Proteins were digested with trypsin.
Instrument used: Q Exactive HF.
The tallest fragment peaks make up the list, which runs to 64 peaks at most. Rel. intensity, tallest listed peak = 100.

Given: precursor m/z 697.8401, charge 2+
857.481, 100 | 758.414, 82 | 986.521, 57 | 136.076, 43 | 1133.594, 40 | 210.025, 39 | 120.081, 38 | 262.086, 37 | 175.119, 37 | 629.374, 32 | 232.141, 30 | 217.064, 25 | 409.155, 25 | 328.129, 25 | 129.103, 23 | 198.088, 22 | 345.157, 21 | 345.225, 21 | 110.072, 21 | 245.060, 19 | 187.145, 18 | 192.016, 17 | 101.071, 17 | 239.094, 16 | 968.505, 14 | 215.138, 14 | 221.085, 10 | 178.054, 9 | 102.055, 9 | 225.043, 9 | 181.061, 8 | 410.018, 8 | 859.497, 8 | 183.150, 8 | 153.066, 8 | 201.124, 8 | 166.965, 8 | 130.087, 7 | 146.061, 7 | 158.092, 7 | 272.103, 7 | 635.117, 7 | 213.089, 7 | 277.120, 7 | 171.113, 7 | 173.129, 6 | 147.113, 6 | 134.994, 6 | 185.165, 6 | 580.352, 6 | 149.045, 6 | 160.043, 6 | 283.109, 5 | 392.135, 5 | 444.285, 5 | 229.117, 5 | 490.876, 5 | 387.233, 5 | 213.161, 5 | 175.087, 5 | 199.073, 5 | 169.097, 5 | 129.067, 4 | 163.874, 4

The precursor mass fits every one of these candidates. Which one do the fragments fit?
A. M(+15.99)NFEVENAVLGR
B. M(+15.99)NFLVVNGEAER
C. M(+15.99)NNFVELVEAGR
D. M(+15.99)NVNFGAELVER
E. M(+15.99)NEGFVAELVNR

Candidate A, M(+15.99)NFEVENAVLGR. b and y ions matched in the spectrum: 10 for A, 5 for B, 4 for C, 3 for D and 3 for E.

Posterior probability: 99%
Peak annotations: y1+ at 175.12 | y2+ at 232.14 | y3+ at 345.23 | y6+ at 629.37 | y7+ at 758.41 | y8+ at 857.48 | y9+ at 986.52 | y10+ at 1133.59 | b2+ at 262.09 | b3+ at 409.16 | y1-NH3+ at 158.09 | y9-H2O+ at 968.51 | b2-CH4SO+ at 198.09 | b2-NH3+ at 245.06 | b3-CH4SO+ at 345.16 | internal-AV at 171.11 | internal-VL-CO at 185.17 | internal-EV-CO at 201.12 | internal-VL at 213.16 | internal-EV at 229.12 | internal-FE at 277.12 | E immonium at 102.06 | F immonium at 120.08